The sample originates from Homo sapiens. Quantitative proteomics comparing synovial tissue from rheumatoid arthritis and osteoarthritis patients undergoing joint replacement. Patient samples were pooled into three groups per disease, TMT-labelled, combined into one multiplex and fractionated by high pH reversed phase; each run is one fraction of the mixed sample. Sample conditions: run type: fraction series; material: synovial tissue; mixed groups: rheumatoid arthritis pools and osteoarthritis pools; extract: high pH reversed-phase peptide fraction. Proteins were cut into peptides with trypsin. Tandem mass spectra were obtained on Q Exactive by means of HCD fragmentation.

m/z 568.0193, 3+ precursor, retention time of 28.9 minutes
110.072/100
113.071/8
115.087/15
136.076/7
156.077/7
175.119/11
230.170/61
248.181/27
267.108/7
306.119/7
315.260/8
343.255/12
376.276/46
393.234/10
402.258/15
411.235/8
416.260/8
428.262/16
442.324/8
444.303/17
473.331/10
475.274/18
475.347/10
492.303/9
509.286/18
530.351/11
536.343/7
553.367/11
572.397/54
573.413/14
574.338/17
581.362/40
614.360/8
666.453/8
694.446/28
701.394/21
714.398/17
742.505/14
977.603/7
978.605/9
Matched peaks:
376.276  y1
475.347  y2
572.397  y3
742.505  y5
343.255  b1
444.303  b2
581.362  b3
694.446  b4
416.260  b5^2
509.286  b7^2
614.360  b9^2
315.260  a1
553.367  a3
666.453  a4
267.108  internal HE
110.072  imm H
230.170  whole tag
Rank 1: [TMT6plex]-LTHLHEGLPVK[TMT6plex], 0.99
Formula: C73[13C]8H134N18[15N]2O19
Calculated monoisotopic mass: 1701.0343 Da
Precursor mass error: +1.0 ppm
Explained intensity: 62%
Bond coverage: 10 of 10
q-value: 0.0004
Source protein: Procollagen-lysine,2-oxoglutarate 5-dioxygenase 2 (PLOD2, O00469)
Location: 714-724
Order not shown by the fragments: none